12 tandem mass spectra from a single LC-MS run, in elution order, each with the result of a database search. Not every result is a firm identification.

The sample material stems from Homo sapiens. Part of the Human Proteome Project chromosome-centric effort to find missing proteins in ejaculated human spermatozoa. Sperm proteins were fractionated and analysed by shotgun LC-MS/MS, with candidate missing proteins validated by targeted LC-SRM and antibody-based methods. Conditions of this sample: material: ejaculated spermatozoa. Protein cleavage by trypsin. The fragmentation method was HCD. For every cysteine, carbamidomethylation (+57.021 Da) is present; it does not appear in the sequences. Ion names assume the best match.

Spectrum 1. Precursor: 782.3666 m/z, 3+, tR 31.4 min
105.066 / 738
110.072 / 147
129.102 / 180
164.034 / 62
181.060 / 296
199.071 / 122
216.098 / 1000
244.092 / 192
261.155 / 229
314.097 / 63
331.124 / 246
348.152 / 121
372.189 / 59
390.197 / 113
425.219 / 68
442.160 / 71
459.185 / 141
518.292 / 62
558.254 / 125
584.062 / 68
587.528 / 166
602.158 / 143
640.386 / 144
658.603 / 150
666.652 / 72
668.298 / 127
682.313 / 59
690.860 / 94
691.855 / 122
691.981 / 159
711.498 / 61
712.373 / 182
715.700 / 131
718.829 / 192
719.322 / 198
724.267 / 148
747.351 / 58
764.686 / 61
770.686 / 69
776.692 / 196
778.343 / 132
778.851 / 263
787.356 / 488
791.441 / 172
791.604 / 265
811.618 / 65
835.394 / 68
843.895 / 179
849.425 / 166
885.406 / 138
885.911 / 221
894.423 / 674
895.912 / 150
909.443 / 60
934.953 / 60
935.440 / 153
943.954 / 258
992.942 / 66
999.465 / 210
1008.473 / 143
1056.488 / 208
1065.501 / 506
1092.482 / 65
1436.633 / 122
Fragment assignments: 261.155 [y2 +NK] | 390.197 [y3 +E] | 518.292 [y4 +K] | 712.373 [y6 +GH] | 849.425 [y7 +H] | 425.219 [y7 2+] | 718.829 [y12 2+] | 787.356 [y13 2+ +H] | 843.895 [y14 2+ +I] | 894.423 [y15 2+ +T] | 943.954 [y16 2+ +V] | 1065.501 [y18 2+ +N(deam)Q] | 216.098 [b2 +SQ] | 331.124 [b3 +N(deam)] | 459.185 [b4 +Q] | 558.254 [b5 +V] | 909.443 [b8 +TIH] | 129.102 [y1-H2O] | 372.189 [y3-H2O] | 778.851 [y13-NH3 2+] | 835.394 [y14-NH3 2+] | 885.911 [y15-NH3 2+] | 934.953 [y16-H2O 2+] | 935.440 [y16-NH3 2+] | 999.465 [y17-NH3 2+] | 1056.488 [y18-H2O 2+] | 199.071 [b2-NH3] | 314.097 [b3-NH3] | 442.160 [b4-NH3] | 776.692 [prec-NH3 3+] | 244.092 [QN(deam) internal] | 110.072 [H immonium]
Possible peptides:
  SQN(deam)QVTIHSQDQEHGHKENK [95%]
Calculated mass: 2344.0792 Da | Backbone bonds with an ion: 12 of 19 | Order taken from the database: S1-Q2, S9-E13, G15-H16, N19-K20

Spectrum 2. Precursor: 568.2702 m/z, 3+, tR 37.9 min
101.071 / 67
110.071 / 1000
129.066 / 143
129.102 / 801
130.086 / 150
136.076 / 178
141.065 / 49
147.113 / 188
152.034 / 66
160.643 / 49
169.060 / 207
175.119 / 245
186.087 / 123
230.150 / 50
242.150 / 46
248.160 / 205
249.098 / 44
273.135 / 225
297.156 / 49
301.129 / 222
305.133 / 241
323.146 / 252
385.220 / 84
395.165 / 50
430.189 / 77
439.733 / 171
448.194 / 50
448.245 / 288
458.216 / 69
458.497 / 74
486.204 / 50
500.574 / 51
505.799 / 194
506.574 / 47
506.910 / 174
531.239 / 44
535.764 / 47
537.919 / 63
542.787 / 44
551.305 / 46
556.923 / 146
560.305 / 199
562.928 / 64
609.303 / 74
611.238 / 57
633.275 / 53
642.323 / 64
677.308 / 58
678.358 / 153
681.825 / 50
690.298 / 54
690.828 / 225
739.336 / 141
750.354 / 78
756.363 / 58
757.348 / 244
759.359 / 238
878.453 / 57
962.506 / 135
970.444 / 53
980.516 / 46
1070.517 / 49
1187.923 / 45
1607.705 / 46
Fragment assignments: 147.113 [y1 +K] | 248.160 [y2 +T] | 385.220 [y3 +H] | 642.323 [y5 +Q(deam)Q] | 757.348 [y6 +D] | 1070.517 [y9 +GQK] | 535.764 [y9 2+] | 609.303 [y10 2+ +F] | 690.828 [y11 2+ +Y] | 759.359 [y12 2+ +H] | 506.574 [y12 3+] | 186.087 [b2 +GQ] | 323.146 [b3 +H] | 486.204 [b4 +Y] | 633.275 [b5 +F] | 690.298 [b6 +G] | 531.239 [b9 2+ +QKD] | 129.102 [y1-H2O] | 130.086 [y1-NH3] | 230.150 [y2-H2O] | 739.336 [y6-H2O] | 681.825 [y11-H2O 2+] | 750.354 [y12-H2O 2+] | 169.060 [b2-NH3] | 305.133 [b3-H2O] | 458.216 [a4] | 273.135 [HY-CO internal] | 301.129 [HY internal] | 395.165 [Q(deam)QH internal] | 448.194 [HYF internal] | 101.071 [Q immonium] | 110.071 [H immonium] | 136.076 [Y immonium]
Possible peptides:
  GQHYFGQKDQ(deam)QHTK [50%]
  GQHYFGQKDQQ(deam)HTK [45%]
The doubt is over which residue is modified.

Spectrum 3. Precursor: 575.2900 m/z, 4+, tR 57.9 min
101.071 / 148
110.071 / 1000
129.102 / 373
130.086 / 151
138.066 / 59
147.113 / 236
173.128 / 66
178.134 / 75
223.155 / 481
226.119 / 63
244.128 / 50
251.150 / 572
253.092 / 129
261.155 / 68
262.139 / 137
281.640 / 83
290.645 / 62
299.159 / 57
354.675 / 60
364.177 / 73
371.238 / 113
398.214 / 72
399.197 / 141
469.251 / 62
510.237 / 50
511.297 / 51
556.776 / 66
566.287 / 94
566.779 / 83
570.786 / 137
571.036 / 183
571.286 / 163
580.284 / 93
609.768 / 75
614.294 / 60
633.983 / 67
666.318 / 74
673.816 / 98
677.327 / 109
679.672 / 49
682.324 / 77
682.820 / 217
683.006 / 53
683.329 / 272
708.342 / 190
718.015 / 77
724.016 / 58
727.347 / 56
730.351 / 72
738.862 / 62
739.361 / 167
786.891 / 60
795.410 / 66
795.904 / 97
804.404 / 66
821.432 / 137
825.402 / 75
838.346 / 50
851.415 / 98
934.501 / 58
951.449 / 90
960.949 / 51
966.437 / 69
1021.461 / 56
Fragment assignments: 147.113 [y1 +K] | 262.139 [y2 +D] | 399.197 [y3 +H] | 727.347 [y6 +GRD] | 364.177 [y6 2+] | 556.776 [y9 2+ +KQE] | 614.294 [y10 2+ +N(deam)] | 682.820 [y11 2+ +H] | 739.361 [y12 2+ +L] | 795.904 [y13 2+ +L] | 683.329 [y18 3+] | 251.150 [b2 +HL] | 580.284 [b6] | 290.645 [b6 2+] | 708.342 [b7 +Q] | 354.675 [b7 2+] | 821.432 [b8 +L] | 934.501 [b9 +L] | 633.983 [b17 3+] | 679.672 [b18 3+ +H] | 718.015 [b19 3+ +D] | 129.102 [y1-H2O] | 130.086 [y1-NH3] | 244.128 [y2-H2O] | 966.437 [y8-H2O] | 673.816 [y11-H2O 2+] | 730.351 [y12-H2O 2+] | 786.891 [y13-H2O 2+] | 851.415 [y14-NH3 2+] | 281.640 [b6-H2O 2+] | 804.404 [b8-NH3] | 223.155 [a2] | 570.786 [prec-H2O 4+] | 571.036 [prec-NH3 4+] | 253.092 [HN(deam) internal] | 101.071 [Q immonium] | 110.071 [H immonium] | 571.286 [prec-NH3 4+ isotope]
Possible peptides:
  HLGGSQQLLHN(deam)KQEGRDHDK [98%]
Calculated mass: 2297.1261 Da | Backbone bonds with an ion: 11 of 19 | Order taken from the database: H1-L2, G3-Q6, K12-E14, G15-D17

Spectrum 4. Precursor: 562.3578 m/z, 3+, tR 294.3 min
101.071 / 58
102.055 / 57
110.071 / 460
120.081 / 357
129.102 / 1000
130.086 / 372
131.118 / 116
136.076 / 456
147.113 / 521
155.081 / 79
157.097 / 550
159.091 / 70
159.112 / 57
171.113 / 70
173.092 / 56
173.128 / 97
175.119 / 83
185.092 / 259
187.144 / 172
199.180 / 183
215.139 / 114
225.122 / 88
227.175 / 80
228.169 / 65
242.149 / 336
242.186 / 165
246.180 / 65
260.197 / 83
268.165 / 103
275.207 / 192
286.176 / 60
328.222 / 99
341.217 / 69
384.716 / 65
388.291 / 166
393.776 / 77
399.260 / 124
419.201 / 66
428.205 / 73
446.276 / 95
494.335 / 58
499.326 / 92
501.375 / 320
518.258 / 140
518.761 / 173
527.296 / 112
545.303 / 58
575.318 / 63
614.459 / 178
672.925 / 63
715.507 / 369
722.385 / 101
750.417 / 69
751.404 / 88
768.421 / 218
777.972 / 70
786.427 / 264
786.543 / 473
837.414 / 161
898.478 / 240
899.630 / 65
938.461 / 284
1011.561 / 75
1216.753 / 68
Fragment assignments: 147.113 [y1 +K] | 275.207 [y2 +K] | 388.291 [y3 +L] | 501.375 [y4 +L] | 614.459 [y5 +I] | 715.507 [y6 +T] | 786.543 [y7 +A] | 393.776 [y7 2+] | 899.630 [y8 +I] | 1216.753 [y11 +DTT] | 672.925 [y12 2+ +K] | 242.149 [b2 +IQ] | 341.217 [b3 +V] | 786.427 [b7] | 129.102 [y1-H2O] | 130.086 [y1-NH3] | 777.972 [y14-NH3 2+] | 225.122 [b2-NH3] | 768.421 [b7-H2O] | 384.716 [b7-H2O 2+] | 527.296 [b10-H2O 2+] | 268.165 [TIA-H2O internal] | 286.176 [TIA internal] | 328.222 [TIL internal] | 399.260 [IATI internal] | 101.071 [Q immonium]
Possible peptides:
  IQVKDTTIATILLKK [99%]
Calculated mass: 1684.0499 Da | Backbone bonds with an ion: 11 of 14 | Order taken from the database: I1-Q2, D5-T7

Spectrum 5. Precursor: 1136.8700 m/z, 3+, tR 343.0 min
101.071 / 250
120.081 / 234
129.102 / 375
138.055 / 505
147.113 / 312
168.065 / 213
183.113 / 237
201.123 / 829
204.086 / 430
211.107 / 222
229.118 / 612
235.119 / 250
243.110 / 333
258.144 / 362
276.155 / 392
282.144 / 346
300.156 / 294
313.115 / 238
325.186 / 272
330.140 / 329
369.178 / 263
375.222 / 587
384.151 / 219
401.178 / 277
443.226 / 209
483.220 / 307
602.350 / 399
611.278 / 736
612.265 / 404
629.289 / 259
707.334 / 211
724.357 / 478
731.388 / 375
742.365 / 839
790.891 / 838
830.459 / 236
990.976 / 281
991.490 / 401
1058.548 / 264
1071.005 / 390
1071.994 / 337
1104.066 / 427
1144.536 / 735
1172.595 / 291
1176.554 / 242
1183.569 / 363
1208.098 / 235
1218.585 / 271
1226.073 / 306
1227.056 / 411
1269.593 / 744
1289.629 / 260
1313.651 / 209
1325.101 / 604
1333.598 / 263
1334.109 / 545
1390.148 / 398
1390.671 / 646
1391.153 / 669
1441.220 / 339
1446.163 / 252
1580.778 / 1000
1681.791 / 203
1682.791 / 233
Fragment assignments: 147.113 [y1 +K] | 276.155 [y2 +E] | 375.222 [y3 +V] | 602.350 [y5 +NI] | 731.388 [y6 +E] | 830.459 [y7 +V] | 1218.585 [y10 +CVE] | 1580.778 [y13 +PHQ] | 790.891 [y13 2+] | 1681.791 [y14 +T] | 990.976 [y17 2+ +GEL] | 1071.005 [y18 2+ +C] | 1144.536 [y19 2+ +F] | 1226.073 [y20 2+ +Y] | 1269.593 [y21 2+ +S] | 1333.598 [y22 2+ +Q] | 1390.148 [y23 2+ +L] | 229.118 [b2 +EV] | 300.156 [b3 +A] | 629.289 [b6 +SNQ] | 742.365 [b7 +L] | 129.102 [y1-H2O] | 258.144 [y2-H2O] | 1325.101 [y22-NH3 2+] | 211.107 [b2-H2O] | 282.144 [b3-H2O] | 369.178 [b4-H2O] | 483.220 [b5-H2O] | 611.278 [b6-H2O] | 612.265 [b6-NH3] | 724.357 [b7-H2O] | 201.123 [a2] | 235.119 [PH internal] | 243.110 [NQ internal] | 330.140 [SNQ internal] | 401.178 [ASNQ internal] | 443.226 [SNQL internal] | 101.071 [Q immonium] | 120.081 [F immonium] | 1334.109 [y22 2+ isotope] | 1682.791 [y14 isotope]
Possible peptides:
  EVASNQLQSYFCGELTPHQCVEVENIVEK selected as M+1 [90%]
Calculated mass: 3406.5810 Da | Backbone bonds with an ion: 18 of 28 | Order taken from the database: E1-V2, S4-Q6, G13-L15, P17-Q19, C20-E22, N25-I26

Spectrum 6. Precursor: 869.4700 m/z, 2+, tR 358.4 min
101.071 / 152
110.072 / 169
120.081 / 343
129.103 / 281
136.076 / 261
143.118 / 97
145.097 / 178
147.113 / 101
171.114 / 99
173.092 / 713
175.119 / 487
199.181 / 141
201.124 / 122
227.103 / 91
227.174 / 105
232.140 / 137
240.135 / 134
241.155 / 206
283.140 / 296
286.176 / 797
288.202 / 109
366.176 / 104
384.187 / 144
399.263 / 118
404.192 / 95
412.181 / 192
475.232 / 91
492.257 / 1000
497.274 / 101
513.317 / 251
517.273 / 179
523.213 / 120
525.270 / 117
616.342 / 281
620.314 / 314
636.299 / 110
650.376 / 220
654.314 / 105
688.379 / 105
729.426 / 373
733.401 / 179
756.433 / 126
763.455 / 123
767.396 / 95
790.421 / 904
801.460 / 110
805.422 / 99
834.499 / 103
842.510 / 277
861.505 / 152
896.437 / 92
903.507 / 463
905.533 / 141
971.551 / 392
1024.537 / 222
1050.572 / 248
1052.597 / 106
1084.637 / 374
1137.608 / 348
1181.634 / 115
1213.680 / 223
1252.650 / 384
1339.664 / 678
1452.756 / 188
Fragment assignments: 175.119 [y1 +R] | 232.140 [y2 +G] | 492.257 [y4 +PY] | 620.314 [y5 +Q] | 733.401 [y6 +L] | 790.421 [y7 +G] | 903.507 [y8 +L] | 1050.572 [y9 +F] | 1137.608 [y10 +S] | 1339.664 [y12 +SD] | 1452.756 [y13 +L] | 173.092 [b2 +TA] | 286.176 [b3 +L] | 399.263 [b4 +L] | 475.232 [y4-NH3] | 517.273 [y9-NH3 2+] | 145.097 [a2] | 143.118 [LG-CO internal] | 171.114 [LG internal] | 199.181 [LL-CO internal] | 201.124 [LS internal] | 227.174 [LL internal] | 101.071 [Q immonium] | 120.081 [F immonium] | 136.076 [Y immonium]
Possible peptides:
  TALLSDSFLGLQPYGR [90%]
Calculated mass: 1736.9097 Da | Backbone bonds with an ion: 12 of 15 | Order taken from the database: T1-A2, S5-D6, P13-Y14

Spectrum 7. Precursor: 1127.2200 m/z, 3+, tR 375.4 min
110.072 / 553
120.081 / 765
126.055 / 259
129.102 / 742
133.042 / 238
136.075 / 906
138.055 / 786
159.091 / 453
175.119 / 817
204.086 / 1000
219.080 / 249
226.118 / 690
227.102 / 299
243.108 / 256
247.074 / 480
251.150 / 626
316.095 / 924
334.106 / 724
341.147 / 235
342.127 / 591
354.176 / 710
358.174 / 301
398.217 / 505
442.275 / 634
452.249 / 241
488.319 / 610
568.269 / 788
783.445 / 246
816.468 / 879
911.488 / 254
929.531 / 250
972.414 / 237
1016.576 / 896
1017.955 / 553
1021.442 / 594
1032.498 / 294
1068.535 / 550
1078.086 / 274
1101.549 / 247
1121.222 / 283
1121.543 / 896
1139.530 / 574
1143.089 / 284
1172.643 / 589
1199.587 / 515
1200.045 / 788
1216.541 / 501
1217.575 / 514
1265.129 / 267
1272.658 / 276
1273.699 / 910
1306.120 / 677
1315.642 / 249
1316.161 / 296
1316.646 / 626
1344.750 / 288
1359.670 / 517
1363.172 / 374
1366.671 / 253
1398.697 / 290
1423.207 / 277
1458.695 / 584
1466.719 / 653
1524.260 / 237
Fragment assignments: 175.119 [y1 +R] | 488.319 [y4 +LTV] | 816.468 [y8] | 929.531 [y9 +L] | 1016.576 [y10 +S] | 1172.643 [y12 +GV] | 1273.699 [y13 +T] | 1344.750 [y14 +A] | 1265.129 [y23 2+] | 1423.207 [y26 2+ +NTT] | 1466.719 [y27 2+ +S] | 247.074 [b2 +DM] | 334.106 [b3 +S] | 1017.955 [b17 2+] | 316.095 [b3-H2O] | 1216.541 [b22-H2O 2+] | 219.080 [a2] | 1121.222 [prec-NH3 3+] | 358.174 [QATG internal] | 110.072 [H immonium] | 120.081 [F immonium]
Possible peptides:
  DMSISNTTMDEFRQHLQATGVSLGGVDLTVR selected as M+1 [90%]
Calculated mass: 3377.6344 Da | Backbone bonds with an ion: 13 of 30 | Order taken from the database: D1-M2, N6-T8, M9-Q17, G20-V21, G24-D27, L28-V30

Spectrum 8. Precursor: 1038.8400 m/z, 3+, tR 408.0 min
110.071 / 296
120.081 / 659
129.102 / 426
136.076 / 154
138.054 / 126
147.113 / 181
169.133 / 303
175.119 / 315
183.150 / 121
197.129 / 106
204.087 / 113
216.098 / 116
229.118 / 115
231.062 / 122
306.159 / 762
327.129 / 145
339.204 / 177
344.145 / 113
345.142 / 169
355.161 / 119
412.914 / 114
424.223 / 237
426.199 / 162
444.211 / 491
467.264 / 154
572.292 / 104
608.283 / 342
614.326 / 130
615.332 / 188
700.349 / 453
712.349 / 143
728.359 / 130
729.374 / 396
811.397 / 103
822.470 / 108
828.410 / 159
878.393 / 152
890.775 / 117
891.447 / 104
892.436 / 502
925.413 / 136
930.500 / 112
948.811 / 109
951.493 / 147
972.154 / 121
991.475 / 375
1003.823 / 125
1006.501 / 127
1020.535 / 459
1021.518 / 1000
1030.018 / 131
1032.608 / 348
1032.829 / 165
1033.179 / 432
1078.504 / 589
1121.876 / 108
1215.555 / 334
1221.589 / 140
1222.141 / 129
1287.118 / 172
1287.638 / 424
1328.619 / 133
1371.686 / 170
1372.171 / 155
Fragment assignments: 175.119 [y1 +R] | 306.159 [y2 +M] | 878.393 [y7] | 991.475 [y8 +I] | 1078.504 [y9 +S] | 1215.555 [y10 +H] | 608.283 [y10 2+] | 1328.619 [y11 +I] | 1371.686 [y23 2+] | 972.154 [y25 3+ +AT] | 444.211 [b5] | 828.410 [b15 2+] | 355.161 [b4-H2O] | 426.199 [b5-H2O] | 1032.829 [prec-H2O 3+] | 1033.179 [prec-NH3 3+] | 110.071 [H immonium]
Possible peptides:
  EAATAVEQ(deam)EKEILLEMIHSIQNSQDMR [90%]
Calculated mass: 3113.5009 Da | Backbone bonds with an ion: 11 of 26 | Order taken from the database: E1-A2, A3-T4, V6-E15, Q21-D25

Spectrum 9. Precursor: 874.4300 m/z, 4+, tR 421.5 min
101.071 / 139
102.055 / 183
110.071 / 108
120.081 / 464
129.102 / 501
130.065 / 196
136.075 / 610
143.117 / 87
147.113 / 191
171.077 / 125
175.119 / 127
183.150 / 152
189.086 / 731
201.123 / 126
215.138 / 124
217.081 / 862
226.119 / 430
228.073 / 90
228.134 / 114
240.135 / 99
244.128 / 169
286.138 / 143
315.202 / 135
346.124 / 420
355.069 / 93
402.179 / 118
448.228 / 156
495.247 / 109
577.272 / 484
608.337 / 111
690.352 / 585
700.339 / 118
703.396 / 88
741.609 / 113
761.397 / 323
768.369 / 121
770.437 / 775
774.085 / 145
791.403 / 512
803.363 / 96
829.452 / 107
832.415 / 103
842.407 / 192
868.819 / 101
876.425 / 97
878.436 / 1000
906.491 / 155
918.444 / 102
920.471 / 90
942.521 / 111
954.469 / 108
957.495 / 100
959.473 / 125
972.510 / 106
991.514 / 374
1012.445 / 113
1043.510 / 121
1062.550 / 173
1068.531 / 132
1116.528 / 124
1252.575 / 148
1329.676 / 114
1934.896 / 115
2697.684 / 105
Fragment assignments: 175.119 [y1 +R] | 448.228 [y3 +SW] | 577.272 [y4 +E] | 690.352 [y5 +L] | 791.403 [y6 +T] | 878.436 [y7 +S] | 991.514 [y8 +L] | 1062.550 [y9 +A] | 1329.676 [y23 2+] | 217.081 [b2 +SE] | 346.124 [b3 +E] | 1252.575 [b22 2+] | 189.086 [a2] | 201.123 [LS internal] | 215.138 [TL internal] | 244.128 [DK internal] | 101.071 [Q immonium] | 102.055 [E immonium] | 110.071 [H immonium] | 136.075 [Y immonium]
Possible peptides:
  SEEYAEQLHVQ(deam)LADKDLYVAEALSTLESWR [50%]
  SEEYAEQ(deam)LHVQLADKDLYVAEALSTLESWR [35%]
  SEEYAEQLHVQLADKDLYVAEALSTLESWR selected as M+1 [5%]

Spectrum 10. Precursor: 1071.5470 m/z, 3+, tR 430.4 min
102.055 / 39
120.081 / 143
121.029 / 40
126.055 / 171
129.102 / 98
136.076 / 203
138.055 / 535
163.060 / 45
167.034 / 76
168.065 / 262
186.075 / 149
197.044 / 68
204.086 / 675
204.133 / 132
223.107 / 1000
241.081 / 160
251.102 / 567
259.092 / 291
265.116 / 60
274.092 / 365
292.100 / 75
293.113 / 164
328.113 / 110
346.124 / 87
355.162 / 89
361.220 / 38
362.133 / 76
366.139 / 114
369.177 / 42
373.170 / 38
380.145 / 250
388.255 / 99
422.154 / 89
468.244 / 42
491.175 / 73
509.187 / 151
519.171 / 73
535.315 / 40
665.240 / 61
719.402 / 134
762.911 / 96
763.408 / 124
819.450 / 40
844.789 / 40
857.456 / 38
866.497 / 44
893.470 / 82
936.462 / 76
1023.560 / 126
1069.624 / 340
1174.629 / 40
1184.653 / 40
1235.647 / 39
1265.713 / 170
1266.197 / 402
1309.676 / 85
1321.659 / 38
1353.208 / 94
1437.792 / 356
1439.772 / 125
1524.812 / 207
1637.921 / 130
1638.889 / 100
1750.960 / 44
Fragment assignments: 204.133 [y2 +GK] | 388.255 [y4 +AL] | 1069.624 [y10] | 535.315 [y10 2+] | 1184.653 [y11 +D] | 1437.792 [y14 +PGV] | 719.402 [y14 2+] | 1524.812 [y15 +S] | 762.911 [y15 2+] | 1637.921 [y16 +L] | 819.450 [y16 2+] | 251.102 [b2 +SY] | 380.145 [b3 +E] | 509.187 [b4 +E] | 129.102 [y1-H2O] | 362.133 [b3-H2O] | 491.175 [b4-H2O] | 665.240 [b6-H2O] | 223.107 [a2] | 241.081 [EE-H2O internal] | 259.092 [EE internal] | 265.116 [YE-CO internal] | 293.113 [YE internal] | 328.113 [EES-H2O internal] | 346.124 [EES internal] | 369.177 [PGVD internal] | 373.170 [SPST internal] | 422.154 [YEE internal] | 102.055 [E immonium] | 120.081 [F immonium] | 136.076 [Y immonium] | 763.408 [y15 2+ isotope]
Possible peptides:
  SYEESSPSTSIFFILSPGVDPLKDVEALGK [90%]
Calculated mass: 3211.6176 Da | Backbone bonds with an ion: 10 of 29 | Order taken from the database: S1-Y2, S5-I14, P17-V19, P21-E26, A27-L28, G29-K30

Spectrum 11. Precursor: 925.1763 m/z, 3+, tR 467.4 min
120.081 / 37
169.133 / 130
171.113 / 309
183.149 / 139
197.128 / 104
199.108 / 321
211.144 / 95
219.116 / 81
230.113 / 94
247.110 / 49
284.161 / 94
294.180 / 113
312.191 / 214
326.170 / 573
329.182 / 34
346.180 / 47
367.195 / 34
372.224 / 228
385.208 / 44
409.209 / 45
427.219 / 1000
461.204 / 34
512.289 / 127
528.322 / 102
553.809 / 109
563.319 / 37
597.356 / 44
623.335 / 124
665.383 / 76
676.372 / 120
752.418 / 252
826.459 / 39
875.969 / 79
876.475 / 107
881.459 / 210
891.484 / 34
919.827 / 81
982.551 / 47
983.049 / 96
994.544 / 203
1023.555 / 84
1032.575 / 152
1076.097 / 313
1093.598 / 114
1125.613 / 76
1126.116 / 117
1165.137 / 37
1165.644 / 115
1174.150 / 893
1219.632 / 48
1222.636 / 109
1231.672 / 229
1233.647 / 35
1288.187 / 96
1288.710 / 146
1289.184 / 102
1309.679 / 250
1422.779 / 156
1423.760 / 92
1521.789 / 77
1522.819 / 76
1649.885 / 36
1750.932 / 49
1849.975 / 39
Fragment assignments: 372.224 [y3 +PQK] | 528.322 [y4 +R] | 665.383 [y5 +H] | 752.418 [y6 +S] | 881.459 [y7 +E] | 994.544 [y8 +I] | 1093.598 [y9 +V] | 1222.636 [y10 +E] | 1309.679 [y11 +S] | 1422.779 [y12 +L] | 1649.885 [y14 +QV] | 1750.932 [y15 +T] | 875.969 [y15 2+] | 1032.575 [y18 2+ +TIV] | 1076.097 [y19 2+ +S] | 1125.613 [y20 2+ +V] | 1174.150 [y21 2+ +P] | 1231.672 [y22 2+ +D] | 1288.187 [y23 2+ +L] | 891.484 [y24 3+ +P] | 199.108 [b2 +TP] | 312.191 [b3 +L] | 427.219 [b4 +D] | 623.335 [b6 +PV] | 1023.555 [b10] | 1165.137 [y21-H2O 2+] | 1165.644 [y21-NH3 2+] | 294.180 [b3-H2O] | 409.209 [b4-H2O] | 171.113 [a2] | 169.133 [PV-CO internal] | 183.149 [PL-CO internal] | 197.128 [PV internal] | 211.144 [PL internal] | 230.113 [TQ internal] | 284.161 [PVS internal] | 326.170 [PLD internal] | 329.182 [VTQ internal] | 385.208 [PVST internal] | 597.356 [PVSTIV internal] | 876.475 [y15 2+ isotope] | 1126.116 [y20 2+ isotope]
Possible peptides:
  TPLDPVSTIVTQVLSEVIESHRPQK [99%]
Calculated mass: 2772.5022 Da | Backbone bonds with an ion: 19 of 24 | Order taken from the database: T8-V10, Q12-V13, P23-K25

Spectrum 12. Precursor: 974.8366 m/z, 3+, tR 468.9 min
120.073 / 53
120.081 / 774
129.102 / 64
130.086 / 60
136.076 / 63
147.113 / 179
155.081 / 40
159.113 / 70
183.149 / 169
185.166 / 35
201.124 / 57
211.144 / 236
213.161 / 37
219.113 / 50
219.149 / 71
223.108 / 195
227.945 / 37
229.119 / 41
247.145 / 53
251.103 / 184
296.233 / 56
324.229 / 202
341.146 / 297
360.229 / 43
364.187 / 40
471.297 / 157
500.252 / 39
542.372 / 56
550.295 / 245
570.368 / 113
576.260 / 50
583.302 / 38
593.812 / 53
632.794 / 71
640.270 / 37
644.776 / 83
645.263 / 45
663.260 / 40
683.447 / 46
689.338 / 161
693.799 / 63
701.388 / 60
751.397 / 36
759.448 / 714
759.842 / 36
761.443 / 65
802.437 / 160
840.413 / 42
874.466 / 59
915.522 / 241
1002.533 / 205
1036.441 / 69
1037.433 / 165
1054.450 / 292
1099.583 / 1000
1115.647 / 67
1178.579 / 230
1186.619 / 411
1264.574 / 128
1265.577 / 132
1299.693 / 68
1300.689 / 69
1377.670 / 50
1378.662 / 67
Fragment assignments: 147.113 [y1 +K] | 759.448 [y7] | 874.466 [y8 +D] | 1002.533 [y10 +GA] | 1099.583 [y11 +P] | 550.295 [y11 2+] | 1186.619 [y12 +S] | 593.812 [y12 2+] | 1299.693 [y13 +L] | 251.103 [b2 +SY] | 364.187 [b3 +L] | 1054.450 [b9] | 1264.574 [b11 +PL] | 1377.670 [b12 +I] | 129.102 [y1-H2O] | 130.086 [y1-NH3] | 663.260 [b6-NH3] | 1036.441 [b9-H2O] | 1037.433 [b9-NH3] | 223.108 [a2] | 155.081 [PG internal] | 183.149 [IP-CO internal] | 185.166 [VL-CO internal] | 201.124 [LS internal] | 211.144 [IP internal] | 213.161 [VL internal] | 219.149 [FV-CO internal] | 229.119 [LD internal] | 247.145 [FV internal] | 324.229 [IPL internal] | 341.146 [PGAD internal] | 360.229 [IFV internal] | 471.297 [PLIF internal] | 500.252 [PMASL internal] | 570.368 [PLIFV internal] | 683.447 [PLIFVL internal] | 120.081 [F immonium] | 136.076 [Y immonium] | 1265.577 [b11 isotope] | 1300.689 [y13 isotope] | 1378.662 [b12 isotope]
Possible peptides:
  SYLDSNCTIPLIFVLSPGADPMASLLK [90%]
Calculated mass: 2921.4919 Da | Backbone bonds with an ion: 12 of 26 | Order taken from the database: S1-Y2, D4-I9, P10-L11, F13-V14, G18-A19, P21-L26